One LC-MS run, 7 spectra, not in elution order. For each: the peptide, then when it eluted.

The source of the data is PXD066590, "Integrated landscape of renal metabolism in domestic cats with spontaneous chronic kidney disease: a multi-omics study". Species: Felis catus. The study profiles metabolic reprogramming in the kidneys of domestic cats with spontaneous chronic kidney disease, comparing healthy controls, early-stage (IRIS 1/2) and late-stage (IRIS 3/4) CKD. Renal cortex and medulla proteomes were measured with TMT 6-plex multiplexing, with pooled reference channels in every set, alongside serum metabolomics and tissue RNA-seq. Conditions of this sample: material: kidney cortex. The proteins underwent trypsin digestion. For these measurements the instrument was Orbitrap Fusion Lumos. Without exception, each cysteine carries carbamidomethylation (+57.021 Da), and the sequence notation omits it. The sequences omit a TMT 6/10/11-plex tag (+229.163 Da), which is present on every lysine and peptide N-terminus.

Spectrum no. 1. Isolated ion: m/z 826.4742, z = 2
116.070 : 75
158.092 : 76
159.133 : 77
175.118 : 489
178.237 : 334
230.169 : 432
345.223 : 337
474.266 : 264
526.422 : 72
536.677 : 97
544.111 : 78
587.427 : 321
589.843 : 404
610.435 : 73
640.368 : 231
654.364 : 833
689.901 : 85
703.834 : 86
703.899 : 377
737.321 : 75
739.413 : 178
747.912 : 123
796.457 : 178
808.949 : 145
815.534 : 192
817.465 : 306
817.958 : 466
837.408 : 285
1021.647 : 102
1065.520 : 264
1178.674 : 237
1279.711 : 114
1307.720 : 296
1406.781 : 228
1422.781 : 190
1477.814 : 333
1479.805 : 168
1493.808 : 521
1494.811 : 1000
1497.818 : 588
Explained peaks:
158.092	y_1-NH3
175.118	y_1
230.169	intact tag
345.223	y_3
474.266	y_4
587.427	b_1
589.843	b_6 2+
654.364	b_7 2+
703.899	b_8 2+
739.413	b_9 2+
815.534	b_3
817.465	p-H2O 2+
817.958	p-NH3 2+
837.408	y_7
1065.520	y_9
1178.674	b_6
1307.720	b_7
1406.781	b_8
1477.814	b_9
First choice: KVESFEEVAR
Estimated confidence: secure
Other candidates: none found
RT: 43.2 min

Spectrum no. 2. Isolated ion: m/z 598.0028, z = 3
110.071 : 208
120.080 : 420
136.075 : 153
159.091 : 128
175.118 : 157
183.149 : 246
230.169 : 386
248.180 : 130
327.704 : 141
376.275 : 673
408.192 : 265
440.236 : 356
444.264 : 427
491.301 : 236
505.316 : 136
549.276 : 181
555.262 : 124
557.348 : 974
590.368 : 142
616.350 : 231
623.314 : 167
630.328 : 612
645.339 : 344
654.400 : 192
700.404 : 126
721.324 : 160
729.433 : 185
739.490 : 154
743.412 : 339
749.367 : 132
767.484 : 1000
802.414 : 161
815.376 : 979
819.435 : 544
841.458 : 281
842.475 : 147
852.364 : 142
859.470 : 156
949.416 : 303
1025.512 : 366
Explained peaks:
110.071	immonium H
136.075	immonium Y
175.118	y_1
230.169	intact tag
408.192	y_6 2+
440.236	y_3
444.264	b_2
555.262	y_4
557.348	b_3
654.400	b_4
739.490	a_5
767.484	b_5
815.376	y_6
1025.512	y_8
First choice: VDIPLPIPYDHQR
Estimated confidence: secure
Other candidates: none found
RT: 123.7 min

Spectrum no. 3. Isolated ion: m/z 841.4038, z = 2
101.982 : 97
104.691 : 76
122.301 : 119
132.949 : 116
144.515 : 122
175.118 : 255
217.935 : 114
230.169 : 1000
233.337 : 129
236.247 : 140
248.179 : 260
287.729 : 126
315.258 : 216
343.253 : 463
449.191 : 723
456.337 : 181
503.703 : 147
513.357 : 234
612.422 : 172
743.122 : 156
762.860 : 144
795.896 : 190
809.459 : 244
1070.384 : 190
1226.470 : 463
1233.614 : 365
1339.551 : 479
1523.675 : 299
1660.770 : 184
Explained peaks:
175.118	y_1
230.169	intact tag
315.258	a_1
343.253	b_1
449.191	y_3
456.337	b_2
513.357	b_3
612.422	b_4
1070.384	y_8
1226.470	y_10
1233.614	b_9
1339.551	y_11
First choice: LLGVCCSVDNCR
Estimated confidence: secure
Other candidates: none found
RT: 75.9 min

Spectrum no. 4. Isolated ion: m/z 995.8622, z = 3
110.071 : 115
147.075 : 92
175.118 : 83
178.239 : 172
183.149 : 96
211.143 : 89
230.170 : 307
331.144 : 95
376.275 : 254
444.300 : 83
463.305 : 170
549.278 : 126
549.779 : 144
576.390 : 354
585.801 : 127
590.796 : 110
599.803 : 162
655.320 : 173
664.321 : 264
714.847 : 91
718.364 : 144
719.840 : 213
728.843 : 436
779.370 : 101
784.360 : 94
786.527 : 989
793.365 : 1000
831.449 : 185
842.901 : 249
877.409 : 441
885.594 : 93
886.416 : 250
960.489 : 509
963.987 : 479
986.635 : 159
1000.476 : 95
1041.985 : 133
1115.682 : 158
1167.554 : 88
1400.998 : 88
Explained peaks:
110.071	immonium H
183.149	internal-PI-CO
211.143	internal-PI
230.170	intact tag
376.275	y_1
463.305	y_2
549.278	b_7 2+
549.779	b_7 2+ M+1
576.390	y_3
590.796	b_8-H2O 2+
599.803	b_8 2+
655.320	b_9-H2O 2+
664.321	b_9 2+
718.364	b_4
719.840	b_10-H2O 2+
728.843	b_10 2+
784.360	b_11-H2O 2+
786.527	y_5
793.365	b_11 2+
831.449	b_5
842.901	b_12 2+
877.409	b_13-H2O 2+
885.594	y_6
886.416	b_13 2+
960.489	b_6
986.635	y_7
1000.476	b_15 2+
1041.985	b_16-H2O 2+
1115.682	y_8
First choice: MEEVLEHTEEEVSVETVPILSK
Estimated confidence: secure
Other candidates: none found
RT: 150.5 min

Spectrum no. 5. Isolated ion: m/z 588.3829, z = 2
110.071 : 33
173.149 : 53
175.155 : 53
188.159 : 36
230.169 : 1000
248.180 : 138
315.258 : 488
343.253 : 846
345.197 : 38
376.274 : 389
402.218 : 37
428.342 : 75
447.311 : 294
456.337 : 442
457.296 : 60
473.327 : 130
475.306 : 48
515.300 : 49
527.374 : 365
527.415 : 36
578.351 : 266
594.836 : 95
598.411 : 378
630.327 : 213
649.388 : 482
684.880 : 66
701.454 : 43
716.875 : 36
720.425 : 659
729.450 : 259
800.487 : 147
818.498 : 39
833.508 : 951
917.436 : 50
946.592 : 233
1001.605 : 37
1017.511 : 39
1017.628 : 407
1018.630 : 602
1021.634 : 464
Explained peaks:
230.169	intact tag
315.258	a_1
343.253	b_1
376.274	y_1
428.342	a_2
447.311	y_2
456.337	b_2
527.374	b_3
578.351	y_3
598.411	b_4
649.388	y_4
701.454	a_5
720.425	y_5
729.450	b_5
800.487	b_6
833.508	y_6
First choice: IIAAMAK
Estimated confidence: secure
Other candidates: none found
RT: 86.7 min

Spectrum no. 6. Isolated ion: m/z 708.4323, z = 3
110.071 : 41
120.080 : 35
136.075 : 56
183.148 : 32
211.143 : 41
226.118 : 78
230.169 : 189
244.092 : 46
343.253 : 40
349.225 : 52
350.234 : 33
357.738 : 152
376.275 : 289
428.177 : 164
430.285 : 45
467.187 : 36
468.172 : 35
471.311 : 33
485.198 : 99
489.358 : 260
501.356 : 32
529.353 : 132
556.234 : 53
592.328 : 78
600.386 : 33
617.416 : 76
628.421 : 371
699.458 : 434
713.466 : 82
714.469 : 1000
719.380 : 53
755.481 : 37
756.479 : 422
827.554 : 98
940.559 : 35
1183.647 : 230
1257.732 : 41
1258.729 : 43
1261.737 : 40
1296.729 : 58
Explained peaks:
183.148	internal-IP-CO
211.143	internal-IP
226.118	internal-PQ
230.169	intact tag
244.092	internal-QD
349.225	y_4-NH3 2+
357.738	y_4 2+
376.275	y_1
428.177	internal-PSQD
430.285	b_2
489.358	y_2
501.356	a_3
529.353	b_3
600.386	y_3-NH3
617.416	y_3
628.421	b_4
699.458	b_5
714.469	y_4
756.479	b_6
827.554	y_5
940.559	b_8
1183.647	b_10
1296.729	b_11
First choice: VTVVAGPSQDIIPQLK
Estimated confidence: secure
Other candidates: none found
RT: 137.0 min

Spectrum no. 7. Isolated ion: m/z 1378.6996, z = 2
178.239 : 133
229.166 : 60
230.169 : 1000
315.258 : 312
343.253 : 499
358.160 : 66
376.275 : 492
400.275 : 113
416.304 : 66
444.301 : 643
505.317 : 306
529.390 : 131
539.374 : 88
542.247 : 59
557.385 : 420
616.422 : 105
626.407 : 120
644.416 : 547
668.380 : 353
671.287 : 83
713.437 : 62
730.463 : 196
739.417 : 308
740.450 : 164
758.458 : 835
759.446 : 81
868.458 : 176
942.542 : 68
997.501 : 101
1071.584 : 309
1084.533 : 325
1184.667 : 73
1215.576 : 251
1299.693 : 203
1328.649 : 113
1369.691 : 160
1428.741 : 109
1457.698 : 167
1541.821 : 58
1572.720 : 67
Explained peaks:
230.169	intact tag
315.258	a_1
343.253	b_1
358.160	internal-ELD
376.275	y_1
416.304	a_2
444.301	b_2
505.317	y_2
529.390	a_3
539.374	b_3-H2O
542.247	internal-PSELD
557.385	b_3
616.422	a_4
626.407	b_4-H2O
644.416	b_4
668.380	y_3
671.287	internal-PSELDE
730.463	a_5
739.417	y_4
740.450	b_5-H2O
758.458	b_5
868.458	y_5
942.542	b_7
997.501	y_6
1071.584	b_8
1084.533	y_7
1184.667	b_9
1215.576	y_8
1299.693	b_10
1328.649	y_9
1369.691	p-H2O 2+
1428.741	b_11
1457.698	y_10
1541.821	b_12
1572.720	y_11
First choice: ITLSNPSELDELMSEEAYEK
Estimated confidence: secure
Other candidates: none found
RT: 149.3 min